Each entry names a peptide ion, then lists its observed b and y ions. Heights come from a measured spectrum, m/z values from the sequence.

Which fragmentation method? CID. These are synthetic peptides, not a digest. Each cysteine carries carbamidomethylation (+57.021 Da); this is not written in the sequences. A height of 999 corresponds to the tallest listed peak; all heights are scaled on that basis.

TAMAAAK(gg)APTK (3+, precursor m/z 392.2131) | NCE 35
147.113 10 y1
173.092 150 b2
248.160 10 y2
304.133 20 b3
329.698 100 y5 2+
345.213 180 y3
365.216 90 y6 2+
375.170 40 b4
380.195 50 b7 2+
400.735 80 y7 2+
416.250 210 y4
436.253 100 y8 2+
446.207 40 b5
501.774 999 y9 2+
517.244 40 b6
537.292 50 y10 2+
658.388 70 y5
729.425 30 y6
800.462 40 y7

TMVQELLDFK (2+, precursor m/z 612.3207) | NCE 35
233.095 340 b2
294.181 280 y2
332.164 160 b3
409.208 450 y3
446.742 30 y7 2+
460.222 80 b4
496.277 440 y8 2+
522.292 290 y4
561.797 50 y9 2+
589.265 120 b5
635.376 190 y5
702.349 160 b6
764.419 330 y6
815.433 230 b7
892.477 559 y7
930.460 190 b8
991.546 999 y8
1077.529 80 b9

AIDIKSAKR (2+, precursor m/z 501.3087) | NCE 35
175.119 444 y1
185.128 222 b2
231.145 222 y4 2+
300.155 777 b3
351.735 777 y6 2+
409.248 999 y7 2+
413.239 222 b4
461.283 999 y4
465.790 222 y8 2+
589.378 888 y5
702.462 333 y6
817.489 444 y7
827.499 111 b8

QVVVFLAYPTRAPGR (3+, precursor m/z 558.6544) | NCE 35
228.134 31 b2
377.720 94 y7 2+
459.251 343 y8 2+
494.770 281 y9 2+
551.312 312 y10 2+
624.846 999 y11 2+
657.379 31 y6
674.380 250 y12 2+
723.914 624 y13 2+

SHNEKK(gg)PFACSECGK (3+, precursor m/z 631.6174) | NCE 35
204.134 20 y2
225.098 210 b2
339.141 30 b3
364.165 70 y3
370.639 20 y6 2+
419.712 170 b6 2+
468.184 90 b4
493.208 30 y4
528.218 340 y9 2+
541.773 150 b8 2+
577.291 210 b9 2+
580.240 100 y5
596.279 110 b5
649.287 100 y10 2+
657.306 70 b10 2+
700.822 20 b11 2+
713.334 150 y11 2+
740.270 160 y6
765.344 70 b12 2+
777.856 90 y12 2+
811.307 150 y7
834.877 999 y13 2+
838.417 50 b6
845.359 20 b13 2+
873.870 40 b14 2+
958.376 60 y8
1055.428 200 y9

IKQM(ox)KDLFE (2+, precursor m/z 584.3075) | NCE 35
242.186 191 b2
259.144 11 b4 2+
295.129 287 y2
370.245 96 b3
380.705 21 b6 2+
399.689 11 y6 2+
408.213 32 y3
437.247 74 b7 2+
463.718 42 y7 2+
510.781 999 b8 2+
517.280 74 b4
523.240 53 y4
527.766 478 y8 2+
645.375 96 b5
651.335 128 y5
760.402 106 b6
798.370 117 y6
873.486 298 b7
926.429 308 y7
1020.555 74 b8

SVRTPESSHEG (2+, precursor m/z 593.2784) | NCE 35
187.108 20 b2
342.141 60 y3
343.209 40 b3
429.173 30 y4
444.257 30 b4
491.241 380 b9 2+
500.228 30 y9 2+
516.205 60 y5
541.309 120 b5
555.762 999 b10 2+
670.352 120 b6
742.300 30 y7
757.384 70 b7
843.348 30 y8
844.416 190 b8
981.475 80 b9

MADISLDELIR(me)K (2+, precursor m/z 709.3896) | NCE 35
203.085 20 b2
317.230 80 y2
318.112 380 b3
394.237 20 y6 2+
430.314 120 y3
431.196 50 b4
450.779 20 y7 2+
518.228 130 b5
543.398 140 y4
550.837 509 y9 2+
608.351 290 y10 2+
631.312 90 b6
636.337 100 b11 2+
643.869 210 y11 2+
672.440 829 y5
746.339 180 b7
787.467 490 y6
875.382 60 b8
900.551 370 y7
987.583 999 y8
988.466 260 b9
1100.667 80 y9
1101.550 70 b10
1215.694 100 y10
1271.666 100 b11
1286.731 20 y11

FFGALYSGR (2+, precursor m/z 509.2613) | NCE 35
175.119 10 y1
232.140 40 y2
295.144 250 b2
319.172 120 y3
352.166 120 b3
423.203 170 b4
435.727 30 y8 2+
482.236 480 y4
536.287 210 b5
595.320 350 y5
666.357 70 y6
699.350 80 b6
723.378 999 y7
786.382 20 b7
870.447 30 y8